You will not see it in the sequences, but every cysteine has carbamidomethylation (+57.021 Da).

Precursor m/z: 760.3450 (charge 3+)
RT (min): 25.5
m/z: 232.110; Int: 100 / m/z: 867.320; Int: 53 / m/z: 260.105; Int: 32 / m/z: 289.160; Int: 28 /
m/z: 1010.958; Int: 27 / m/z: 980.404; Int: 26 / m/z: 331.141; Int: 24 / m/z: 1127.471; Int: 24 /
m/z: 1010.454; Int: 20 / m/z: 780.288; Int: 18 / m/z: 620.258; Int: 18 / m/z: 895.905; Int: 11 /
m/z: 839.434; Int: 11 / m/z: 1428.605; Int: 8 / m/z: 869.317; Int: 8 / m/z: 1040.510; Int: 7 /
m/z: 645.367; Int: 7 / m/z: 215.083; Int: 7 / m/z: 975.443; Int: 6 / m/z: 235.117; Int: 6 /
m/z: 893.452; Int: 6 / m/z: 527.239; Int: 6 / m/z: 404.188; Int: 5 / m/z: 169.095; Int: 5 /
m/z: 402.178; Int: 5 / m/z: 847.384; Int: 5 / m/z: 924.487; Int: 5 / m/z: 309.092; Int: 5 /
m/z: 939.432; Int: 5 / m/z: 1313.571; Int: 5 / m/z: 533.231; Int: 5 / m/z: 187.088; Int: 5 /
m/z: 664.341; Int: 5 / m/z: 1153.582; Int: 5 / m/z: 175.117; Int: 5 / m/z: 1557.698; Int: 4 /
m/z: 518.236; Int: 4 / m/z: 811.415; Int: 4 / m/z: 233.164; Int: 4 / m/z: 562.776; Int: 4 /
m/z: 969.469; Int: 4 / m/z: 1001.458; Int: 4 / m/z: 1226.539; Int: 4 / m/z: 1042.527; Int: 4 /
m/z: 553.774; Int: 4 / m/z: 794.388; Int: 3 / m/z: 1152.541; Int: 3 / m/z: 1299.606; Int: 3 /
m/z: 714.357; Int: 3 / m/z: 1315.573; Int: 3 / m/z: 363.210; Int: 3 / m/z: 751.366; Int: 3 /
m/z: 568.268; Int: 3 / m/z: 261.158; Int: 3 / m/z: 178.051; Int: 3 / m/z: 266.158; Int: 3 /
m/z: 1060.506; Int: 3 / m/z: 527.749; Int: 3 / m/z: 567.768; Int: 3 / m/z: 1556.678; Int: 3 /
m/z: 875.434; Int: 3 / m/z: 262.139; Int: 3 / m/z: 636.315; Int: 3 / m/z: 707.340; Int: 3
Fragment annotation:
175.117	y1 +R
289.160	y2 +N
404.188	y3 +D
533.231	y4 +E
620.258	y5 +S
780.288	y6 +C
867.320	y7 +S
980.404	y8 +L
1127.471	y9 +F
1226.539	y10 +V
1313.571	y11 +S
1428.605	y12 +D
1556.678	y13 +K
847.384	y14^2+ +H
895.905	y15^2+ +P
1010.454	y18^2+ +AAS
260.105	b2 +CV
331.141	b3 +A
402.178	b4 +A
527.239	b10^2+
1152.541	b11 +V
1299.606	b12 +F
1001.458	y18-H2O^2+
518.236	b10-H2O^2+
567.768	b11-H2O^2+
232.110	a2
233.164	FL-CO internal
235.117	PH internal
261.158	FL internal
266.158	HK internal
363.210	PHK internal
664.341	PHKDSV internal
568.268	b11-H2O^2+ isotope
1010.958	y18^2+ isotope
Sequences that fit:
* CVAASPHKDSVFLSCSEDNR [0.99]
Modified residues: only the fixed ones | Intensity explained: 77% | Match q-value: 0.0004 | Source protein: Methylosome protein WDR77 (WDR77, Q9BQA1) | Taxon: Homo sapiens

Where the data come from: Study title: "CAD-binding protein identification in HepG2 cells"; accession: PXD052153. Sample source (organism): Homo sapiens. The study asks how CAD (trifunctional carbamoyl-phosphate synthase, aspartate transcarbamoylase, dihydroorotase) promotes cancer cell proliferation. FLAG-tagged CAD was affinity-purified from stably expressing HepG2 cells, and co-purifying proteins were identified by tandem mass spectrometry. Recorded for this sample: strain: HepG2; material: cell lysate; genotype: stable expression of FLAG-tagged CAD; treatment: pull-down with bait FLAG-CAD; extract: anti-FLAG M2 affinity purification, on-bead tryptic digest. Protease used: trypsin. Peptides were fragmented with HCD and the spectra were recorded on Q Exactive.